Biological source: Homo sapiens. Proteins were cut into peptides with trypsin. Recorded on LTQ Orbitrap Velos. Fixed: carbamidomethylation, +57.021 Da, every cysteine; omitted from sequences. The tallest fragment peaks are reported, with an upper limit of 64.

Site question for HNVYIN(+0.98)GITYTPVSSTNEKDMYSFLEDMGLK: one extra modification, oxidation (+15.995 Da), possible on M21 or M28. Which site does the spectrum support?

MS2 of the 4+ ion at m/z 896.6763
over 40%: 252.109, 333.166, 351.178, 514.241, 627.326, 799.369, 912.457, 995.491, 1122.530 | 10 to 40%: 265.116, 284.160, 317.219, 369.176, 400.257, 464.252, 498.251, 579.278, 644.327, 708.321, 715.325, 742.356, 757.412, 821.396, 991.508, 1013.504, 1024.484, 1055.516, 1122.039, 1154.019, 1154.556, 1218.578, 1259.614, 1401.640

HNVYIN(+0.98)GITYTPVSSTNEKDMYSFLEDM(+15.99)GLK, with M28 as the site. The fragment evidence, y4 at 464.252, y6 at 708.321 and y9 at 1055.516, agrees with M28 but not with M21.

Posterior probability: 0.90
Interpreted peaks: b9-H2O 995.491, b7 799.369, b3 351.178, b2 252.109, b5 627.326, b4 514.241, b8 912.457, b3-H2O 333.166, y9 1055.516, PVS internal 284.160, b6 742.356, b9 1013.504, y4 464.252, y20(2+) 1154.019, y9-CH4SO 991.508, y3 317.219, y6 708.321, y10 1218.578, y4-CH4SO 400.257, y7 821.396, b11-H2O 1259.614, TY internal 265.116, y5 579.278, y7-CH4SO 757.412, y6-CH4SO 644.327, b9-H2O(2+) 498.251